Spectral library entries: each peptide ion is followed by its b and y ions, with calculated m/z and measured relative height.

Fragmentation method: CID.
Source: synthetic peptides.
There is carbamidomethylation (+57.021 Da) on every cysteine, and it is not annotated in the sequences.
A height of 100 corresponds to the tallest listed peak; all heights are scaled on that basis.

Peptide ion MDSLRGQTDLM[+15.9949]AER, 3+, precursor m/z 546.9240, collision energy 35
696.849/100 = y12++;
754.362/95 = y13++;
522.234/19 = y4;
750.345/18 = y6;
247.075/15 = b2;
375.199/15 = y3;
502.727/14 = b9++;
653.333/11 = y11++;
635.318/10 = y5;
596.791/7 = y10++;
318.163/7 = y5++;
632.787/6 = b11++;
851.393/6 = y7;
445.213/5 = b8++;
426.200/4 = y7++;
559.269/4 = b10++;
394.690/4 = b7++;
732.827/4 = b13++;
1004.447/4 = b9;
668.305/4 = b12++;
518.740/3 = y9++;
175.119/3 = y1;
603.292/3 = b5;
788.372/3 = b7;
889.420/3 = b8;
334.107/2 = b3;
261.621/2 = y4++;
447.191/2 = b4;
304.162/2 = y2;
490.229/1 = y8++;
660.313/1 = b6;
1036.473/1 = y9;
1117.531/1 = b10;
188.103/1 = y3++;
979.451/1 = y8

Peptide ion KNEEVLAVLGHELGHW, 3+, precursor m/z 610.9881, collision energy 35
851.931/100 = y15++;
813.934/97 = b15++;
835.385/38 = y7;
745.404/20 = b14++;
883.488/20 = b8;
784.420/18 = b7;
948.469/15 = y8;
389.685/13 = y6++;
778.363/12 = y6;
730.388/10 = y13++;
794.910/10 = y14++;
474.738/9 = y8++;
205.097/8 = y1;
418.196/8 = y7++;
512.262/8 = y4;
559.791/8 = y10++;
641.304/8 = y5;
665.867/7 = y12++;
660.351/7 = b12++;
713.383/6 = b6;
595.830/6 = b11++;
716.893/6 = b13++;
600.299/6 = b5;
399.178/6 = y3;
616.333/5 = y11++;
1047.537/5 = y9;
1053.594/5 = b10;
996.572/5 = b9;
342.156/5 = y2;
1118.574/4 = y10;
524.272/4 = y9++;
392.714/4 = b7++;
442.248/3 = b8++;
1231.658/2 = y11;
501.230/2 = b4;
243.145/1 = b2;
372.188/1 = b3;
498.790/1 = b9++;
357.195/1 = b6++;
251.119/1 = b4++;
527.301/1 = b10++;
1190.653/1 = b11;
1330.727/1 = y12;
1489.801/1 = b14;
1432.779/1 = b13;
1459.769/1 = y13;
1319.695/1 = b12;
186.598/1 = b3++;
321.156/1 = y5++

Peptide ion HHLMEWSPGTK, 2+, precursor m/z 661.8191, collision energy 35
593.290/100 = y10++;
1048.513/93 = y9;
935.429/36 = y8;
275.125/29 = b2;
402.235/21 = y4;
921.404/15 = b7;
675.346/10 = y6;
648.292/10 = b5;
489.267/9 = y5;
804.389/9 = y7;
834.372/7 = b6;
588.766/7 = b10++;
1185.572/6 = y10;
388.209/6 = b3;
519.250/4 = b4;
1176.526/4 = b10;
468.218/3 = y8++;
538.243/2 = b9++;
245.137/1 = y5++;
1075.478/1 = b9;
338.177/1 = y6++;
248.160/1 = y2;
305.182/1 = y3;
461.205/1 = b7++;
524.760/1 = y9++;
1018.456/1 = b8

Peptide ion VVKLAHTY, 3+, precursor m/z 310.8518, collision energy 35
416.240/100 = y7++;
366.706/28 = y6++;
375.237/11 = b7++;
283.129/8 = y2;
302.658/8 = y5++;
182.081/7 = y1;
199.144/7 = b2;
604.309/4 = y5;
324.713/3 = b6++;
491.225/2 = y4;
440.323/1 = b4;
420.188/1 = y3;
220.665/1 = b4++;
327.239/1 = b3;
256.184/1 = b5++;
246.116/1 = y4++;
210.598/1 = y3++;
164.123/1 = b3++;
511.360/1 = b5;
732.404/1 = y6;
648.419/1 = b6

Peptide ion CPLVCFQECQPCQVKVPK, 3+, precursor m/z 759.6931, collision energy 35
904.418/100 = y14++;
905.401/47 = b7;
955.539/43 = y8;
953.952/35 = y15++;
1010.494/29 = y16++;
1017.457/26 = b16++;
371.175/21 = b3;
824.403/20 = y13++;
750.869/17 = y12++;
470.243/13 = b4;
244.166/11 = y2;
478.273/9 = y8++;
622.318/9 = y10++;
471.329/7 = y4;
686.839/7 = y11++;
1322.533/7 = b10;
1034.443/7 = b8;
1059.021/6 = y17++;
630.274/5 = b5;
343.234/5 = y3;
777.342/4 = b6;
258.091/3 = b2;
858.487/2 = y7;
698.456/2 = y6;
1083.598/2 = y9;
570.397/2 = y5;
1194.474/2 = b9;
1065.983/1 = b17++;
1372.671/1 = y11;
1243.629/1 = y10;
429.747/1 = y7++;
1806.743/1 = b14;
542.303/1 = y9++;
1579.616/1 = b12;
1707.675/1 = b13;
1647.798/1 = y13;
1807.829/1 = y14;
1419.585/1 = b11;
1500.730/1 = y12

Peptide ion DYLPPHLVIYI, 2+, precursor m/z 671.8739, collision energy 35
951.566/100 = y8;
606.327/89 = b10++;
1048.583/49 = b9;
279.098/23 = b2;
295.165/23 = y2;
392.182/23 = b3;
532.829/18 = y9++;
935.499/16 = b8;
476.287/15 = y8++;
614.360/13 = y10++;
1211.646/11 = b10;
586.287/5 = b5;
408.249/5 = y3;
1064.650/5 = y9;
524.795/5 = b9++;
854.513/4 = y7;
468.253/2 = b8++;
757.461/2 = y6;
836.430/2 = b7;
723.346/2 = b6;
620.402/2 = y5;
489.234/1 = b4;
507.318/1 = y4;
379.234/1 = y6++;
362.177/1 = b6++

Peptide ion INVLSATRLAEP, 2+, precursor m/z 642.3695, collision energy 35
584.838/100 = b11++;
585.336/100 = y5;
1168.668/55 = b11;
1039.626/44 = b10;
520.317/8 = b10++;
968.589/7 = b9;
527.319/7 = b5;
855.505/7 = b8;
528.806/6 = y10++;
844.452/5 = y8;
245.113/5 = y2;
1056.605/5 = y10;
598.356/4 = b6;
757.420/3 = y7;
957.536/3 = y9;
327.203/3 = b3;
429.234/3 = y4;
484.798/3 = b9++;
686.383/3 = y6;
440.287/3 = b4;
228.134/2 = b2;
1170.648/2 = y11;
316.150/1 = y3;
699.404/1 = b7;
428.256/1 = b8++;
479.272/1 = y9++;
422.730/1 = y8++;
379.214/1 = y7++